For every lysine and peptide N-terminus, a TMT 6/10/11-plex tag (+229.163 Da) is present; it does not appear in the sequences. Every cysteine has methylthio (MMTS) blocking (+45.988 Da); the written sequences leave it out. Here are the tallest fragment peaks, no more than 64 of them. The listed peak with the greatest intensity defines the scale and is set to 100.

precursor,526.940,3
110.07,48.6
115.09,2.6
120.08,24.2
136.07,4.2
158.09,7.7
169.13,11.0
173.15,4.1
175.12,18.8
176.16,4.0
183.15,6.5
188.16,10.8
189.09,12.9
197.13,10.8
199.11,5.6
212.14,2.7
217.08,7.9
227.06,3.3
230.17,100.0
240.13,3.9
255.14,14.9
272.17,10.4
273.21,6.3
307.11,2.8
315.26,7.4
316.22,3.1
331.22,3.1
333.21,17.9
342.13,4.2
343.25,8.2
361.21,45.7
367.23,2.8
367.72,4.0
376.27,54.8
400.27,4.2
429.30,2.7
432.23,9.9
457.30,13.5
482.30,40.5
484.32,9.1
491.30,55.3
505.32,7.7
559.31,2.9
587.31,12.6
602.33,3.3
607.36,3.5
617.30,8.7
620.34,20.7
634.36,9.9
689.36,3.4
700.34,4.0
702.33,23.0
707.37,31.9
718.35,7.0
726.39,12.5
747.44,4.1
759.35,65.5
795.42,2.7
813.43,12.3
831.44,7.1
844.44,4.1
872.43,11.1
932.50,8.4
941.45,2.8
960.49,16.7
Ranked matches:
  MPEDGLSEDK | secure
Formula: C61[13C]8H113N13[15N]2O24S | Calculated mass: 1577.8013 Da | Backbone bonds with an ion: 8 of 9 | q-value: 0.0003 | Measured neutral mass: 1577.798 Da
Annotation: 376.27 is y1, 491.30 is y2, 620.34 is y3, 707.37 is y4, 361.21 is b1, 587.31 is b3, 702.33 is b4, 759.35 is b5, 872.43 is b6, 602.33 is y3-H2O, 689.36 is y4-H2O, 941.45 is b7-H2O, 333.21 is a1, 559.31 is a3, 844.44 is a6, 342.13 is int. PED, 230.17 is intact tag

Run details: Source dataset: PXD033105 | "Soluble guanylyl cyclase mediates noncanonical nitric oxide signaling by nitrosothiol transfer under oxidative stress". Species in the dataset: Mus musculus and Rattus norvegicus. Digestion of the proteins employed trypsin. The instrument was Q Exactive HF.